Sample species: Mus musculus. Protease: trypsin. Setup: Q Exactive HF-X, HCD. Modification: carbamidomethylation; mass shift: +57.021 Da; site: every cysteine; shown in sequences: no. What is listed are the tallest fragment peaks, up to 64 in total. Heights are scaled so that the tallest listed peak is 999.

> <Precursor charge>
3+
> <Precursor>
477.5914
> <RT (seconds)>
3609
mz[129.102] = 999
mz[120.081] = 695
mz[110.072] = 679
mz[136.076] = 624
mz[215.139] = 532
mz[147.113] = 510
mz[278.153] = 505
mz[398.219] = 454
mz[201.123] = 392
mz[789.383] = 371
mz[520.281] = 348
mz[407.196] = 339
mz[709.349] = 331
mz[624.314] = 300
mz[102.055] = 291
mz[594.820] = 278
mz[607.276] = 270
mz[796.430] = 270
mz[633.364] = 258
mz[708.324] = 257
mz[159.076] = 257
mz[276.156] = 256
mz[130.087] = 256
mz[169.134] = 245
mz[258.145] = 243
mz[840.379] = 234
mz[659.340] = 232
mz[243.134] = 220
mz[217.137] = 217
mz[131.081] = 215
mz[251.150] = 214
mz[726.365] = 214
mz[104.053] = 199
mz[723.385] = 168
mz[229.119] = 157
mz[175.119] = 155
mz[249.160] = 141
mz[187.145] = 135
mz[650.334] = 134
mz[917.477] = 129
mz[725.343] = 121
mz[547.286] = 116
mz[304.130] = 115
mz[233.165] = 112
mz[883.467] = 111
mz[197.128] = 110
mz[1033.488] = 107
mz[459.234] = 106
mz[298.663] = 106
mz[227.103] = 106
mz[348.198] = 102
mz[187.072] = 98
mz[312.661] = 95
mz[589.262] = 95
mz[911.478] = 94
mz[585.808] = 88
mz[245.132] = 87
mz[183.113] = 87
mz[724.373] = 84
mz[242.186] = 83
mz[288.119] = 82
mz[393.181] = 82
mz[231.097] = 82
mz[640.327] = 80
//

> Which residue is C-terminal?
Lysine, K.

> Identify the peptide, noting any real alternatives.
IEGTLKGPEIDMK
Posterior probability: 99%

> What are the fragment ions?
102.055 imm E
104.053 imm M
129.102 y1-H2O
130.087 y1-NH3
147.113 y1
215.139 a2
243.134 b2
278.153 y2
288.119 internal-EGT
393.181 y3
585.808 y11-H2O^2
594.820 y11^2
650.334 y12-H2O^2
659.340 y12^2
789.383 y7
917.477 y8
Probably mixed in: FLHPEVTEAMEK, 3+, precursor 477.57. Ions: y2 276.156, b3 398.219, y3 407.196, y5 607.276, b5 624.314, y6 708.324, b6 723.385, y9 1033.488